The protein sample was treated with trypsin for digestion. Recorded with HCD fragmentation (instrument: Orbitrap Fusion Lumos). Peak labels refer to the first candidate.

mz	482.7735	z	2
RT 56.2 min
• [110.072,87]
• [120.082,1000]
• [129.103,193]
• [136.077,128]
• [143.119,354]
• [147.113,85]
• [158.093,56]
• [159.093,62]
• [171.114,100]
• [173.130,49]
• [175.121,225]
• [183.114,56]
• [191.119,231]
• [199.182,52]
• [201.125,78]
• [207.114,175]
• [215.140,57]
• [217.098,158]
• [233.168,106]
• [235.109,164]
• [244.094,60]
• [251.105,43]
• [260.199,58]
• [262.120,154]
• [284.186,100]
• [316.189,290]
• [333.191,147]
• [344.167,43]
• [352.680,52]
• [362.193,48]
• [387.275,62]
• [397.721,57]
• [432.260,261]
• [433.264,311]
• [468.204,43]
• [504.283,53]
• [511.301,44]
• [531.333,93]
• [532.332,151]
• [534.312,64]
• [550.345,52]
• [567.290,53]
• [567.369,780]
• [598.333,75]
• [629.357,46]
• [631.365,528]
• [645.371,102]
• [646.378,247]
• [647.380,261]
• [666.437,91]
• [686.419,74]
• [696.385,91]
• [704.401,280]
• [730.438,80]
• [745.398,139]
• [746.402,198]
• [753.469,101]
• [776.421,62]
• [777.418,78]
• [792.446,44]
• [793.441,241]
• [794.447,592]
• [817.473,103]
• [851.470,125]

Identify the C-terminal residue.
It is arginine (R).

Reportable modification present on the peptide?
Yes, this peptide carries oxidation on M5.

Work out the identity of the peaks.
- 120.082: Imm-F
- 158.093: y1-NH3
- 175.121: y1
- 207.114: a2
- 217.098: b2-H2O
- 235.109: b2
- 284.186: y5-CH4SO(2+)
- 316.189: y5(2+)
- 344.167: internal VPM[Oxidation]
- 387.275: y3
- 534.312: y4
- 567.369: y5-CH4SO
- 631.365: y5
- 666.437: y6-CH4SO
- 730.438: y6
- 753.469: y7-CH4SO
- 817.473: y7

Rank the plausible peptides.
FSVPM[Oxidation]VLR
P(correct): 0.99
Also possible: n/a

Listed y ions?
y1, y3, y4, y5, y6 and y7.